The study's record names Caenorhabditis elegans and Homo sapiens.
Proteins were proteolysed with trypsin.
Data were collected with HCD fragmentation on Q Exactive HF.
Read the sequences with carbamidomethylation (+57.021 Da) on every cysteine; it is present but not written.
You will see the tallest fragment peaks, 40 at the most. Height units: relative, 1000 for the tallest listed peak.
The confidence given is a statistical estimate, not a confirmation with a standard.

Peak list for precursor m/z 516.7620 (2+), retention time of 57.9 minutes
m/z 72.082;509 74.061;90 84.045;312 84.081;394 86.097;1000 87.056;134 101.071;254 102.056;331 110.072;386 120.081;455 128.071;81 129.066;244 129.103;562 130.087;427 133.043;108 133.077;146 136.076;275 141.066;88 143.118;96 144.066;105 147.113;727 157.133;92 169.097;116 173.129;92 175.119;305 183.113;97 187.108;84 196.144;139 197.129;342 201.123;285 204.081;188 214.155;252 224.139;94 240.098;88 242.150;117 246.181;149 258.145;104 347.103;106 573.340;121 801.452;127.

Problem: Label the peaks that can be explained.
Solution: {"imm L/I": 86.097, "y1": 175.119, "a2": 204.081, "y7": 801.452, "y5": 573.340, "a1": 133.043, "b3": 347.103, "imm T": 74.061}

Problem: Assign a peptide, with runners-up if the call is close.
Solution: CADITISPR (prob. 98%)

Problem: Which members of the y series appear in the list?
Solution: y1, y5 and y7.

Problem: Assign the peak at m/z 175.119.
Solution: It is y1 at m/z 175.119: the last residue (R), charge 1+.

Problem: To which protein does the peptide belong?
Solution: DNA ligase 1 (lig-1, Q27474, Caenorhabditis elegans), residues 565 to 573.

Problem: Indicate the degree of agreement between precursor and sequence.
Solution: From the calculated m/z, 516.7608, an error of +2.4 ppm follows.